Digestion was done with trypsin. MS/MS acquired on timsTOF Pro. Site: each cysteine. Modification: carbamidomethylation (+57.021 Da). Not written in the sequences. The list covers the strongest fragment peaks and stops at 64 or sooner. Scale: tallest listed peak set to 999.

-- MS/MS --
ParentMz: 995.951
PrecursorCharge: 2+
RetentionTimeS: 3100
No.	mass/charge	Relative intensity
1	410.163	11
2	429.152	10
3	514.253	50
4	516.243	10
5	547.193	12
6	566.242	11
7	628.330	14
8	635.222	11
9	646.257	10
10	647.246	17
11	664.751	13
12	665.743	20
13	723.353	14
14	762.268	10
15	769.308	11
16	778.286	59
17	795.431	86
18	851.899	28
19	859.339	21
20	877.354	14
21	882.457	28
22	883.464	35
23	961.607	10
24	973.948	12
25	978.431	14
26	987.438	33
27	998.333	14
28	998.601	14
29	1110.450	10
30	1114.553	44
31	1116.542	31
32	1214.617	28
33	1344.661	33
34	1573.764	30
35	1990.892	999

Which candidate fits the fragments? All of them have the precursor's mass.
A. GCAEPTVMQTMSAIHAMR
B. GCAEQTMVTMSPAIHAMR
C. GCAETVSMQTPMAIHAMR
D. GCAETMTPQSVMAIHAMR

B = GCAEQTMVTMSPAIHAMR. Matched fragment ions of the b and y series: 3 for A, 11 for B, 3 for C and 3 for D.

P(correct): 0.99
Ions assigned:
m/z 514.253: y4
m/z 647.246: b6
m/z 723.353: y13^2+
m/z 778.286: b7
m/z 795.431: y7
m/z 851.899: y15^2+
m/z 859.339: b8-18
m/z 877.354: b8
m/z 882.457: y8
m/z 987.438: parent-17^2+
m/z 1114.553: y10
m/z 1344.661: y12
m/z 1573.764: y14
m/z 1990.892: parent